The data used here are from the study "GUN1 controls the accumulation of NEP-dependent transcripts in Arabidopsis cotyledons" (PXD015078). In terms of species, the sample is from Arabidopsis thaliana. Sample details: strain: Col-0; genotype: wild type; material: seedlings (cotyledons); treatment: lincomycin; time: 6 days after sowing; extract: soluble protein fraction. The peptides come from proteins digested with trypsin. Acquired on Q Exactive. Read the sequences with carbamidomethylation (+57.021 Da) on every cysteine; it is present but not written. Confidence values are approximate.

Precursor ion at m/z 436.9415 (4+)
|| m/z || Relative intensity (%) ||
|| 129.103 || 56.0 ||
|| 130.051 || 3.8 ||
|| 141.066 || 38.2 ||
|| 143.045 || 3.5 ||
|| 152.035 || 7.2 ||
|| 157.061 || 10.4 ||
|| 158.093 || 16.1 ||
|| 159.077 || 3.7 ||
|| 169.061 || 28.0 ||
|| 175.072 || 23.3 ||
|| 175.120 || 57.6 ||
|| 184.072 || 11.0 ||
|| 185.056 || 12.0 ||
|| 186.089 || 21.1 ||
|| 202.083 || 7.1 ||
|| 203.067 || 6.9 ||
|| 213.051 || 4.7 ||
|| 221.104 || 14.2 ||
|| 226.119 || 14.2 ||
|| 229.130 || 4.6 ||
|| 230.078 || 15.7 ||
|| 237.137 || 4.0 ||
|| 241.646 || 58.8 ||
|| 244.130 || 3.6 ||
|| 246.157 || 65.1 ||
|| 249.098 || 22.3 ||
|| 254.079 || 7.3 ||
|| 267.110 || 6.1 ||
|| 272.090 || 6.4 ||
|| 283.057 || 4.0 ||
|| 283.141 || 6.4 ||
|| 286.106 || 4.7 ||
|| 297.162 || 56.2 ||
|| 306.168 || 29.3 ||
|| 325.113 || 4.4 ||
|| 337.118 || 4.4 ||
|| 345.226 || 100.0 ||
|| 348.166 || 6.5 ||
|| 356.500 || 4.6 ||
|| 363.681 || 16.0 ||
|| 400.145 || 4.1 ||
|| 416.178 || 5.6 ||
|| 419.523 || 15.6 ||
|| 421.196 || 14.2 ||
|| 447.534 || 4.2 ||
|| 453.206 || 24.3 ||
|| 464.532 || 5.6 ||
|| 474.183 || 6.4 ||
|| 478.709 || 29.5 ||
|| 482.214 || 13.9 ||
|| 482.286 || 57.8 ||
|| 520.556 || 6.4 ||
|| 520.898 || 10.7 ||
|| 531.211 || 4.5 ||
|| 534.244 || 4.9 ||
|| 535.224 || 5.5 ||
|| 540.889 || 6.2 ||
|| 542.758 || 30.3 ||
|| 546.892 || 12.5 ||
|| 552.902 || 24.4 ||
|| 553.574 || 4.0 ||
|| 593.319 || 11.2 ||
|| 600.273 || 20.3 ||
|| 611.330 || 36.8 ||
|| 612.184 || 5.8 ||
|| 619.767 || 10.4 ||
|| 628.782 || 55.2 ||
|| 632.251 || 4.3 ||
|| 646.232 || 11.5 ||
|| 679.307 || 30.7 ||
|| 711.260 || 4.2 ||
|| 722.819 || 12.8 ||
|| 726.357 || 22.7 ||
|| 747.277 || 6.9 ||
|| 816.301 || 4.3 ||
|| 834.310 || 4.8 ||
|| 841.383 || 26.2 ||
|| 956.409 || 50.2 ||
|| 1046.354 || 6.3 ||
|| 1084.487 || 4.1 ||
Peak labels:
y3: 345.226
y2: 246.157
y4²⁺: 241.646
y4: 482.286
y1: 175.120
y5-H2O²⁺: 297.162
y11²⁺: 628.782
y8: 956.409
internal-TG-H2O: 141.066
y5: 611.330
y12²⁺: 679.307
y9²⁺: 542.758
y8²⁺: 478.709
y5²⁺: 306.168
b2-NH3: 169.061
y7: 841.383
y12³⁺: 453.206
internal-DS-CO: 175.072
y6: 726.357
internal-EH-H2O: 249.098
b2: 186.089
y10²⁺: 600.273
a2: 158.093
y6²⁺: 363.681
internal-ND: 230.078
y11³⁺: 419.523
y7²⁺: 421.196
y13³⁺: 482.214
y13²⁺: 722.819
internal-DS-H2O: 185.056
y5-H2O: 593.319
internal-ND-CO: 202.083
internal-DS: 203.067
internal-DKDD: 474.183
y14³⁺: 520.556
internal-EH: 267.110
internal-GDKD: 416.178
y9-NH3²⁺: 534.244
y2-NH3: 229.130
internal-HV: 237.137
internal-TG: 159.077
internal-DK: 244.130
Possible peptides:
  ANDSTGDKDDDEHVAR (99%)
Formula: C67H105N23O32
Monoisotopic mass: 1743.7296 Da
Precursor error: +4.2 ppm
Explained intensity: 77%
Measured neutral mass: 1743.737 Da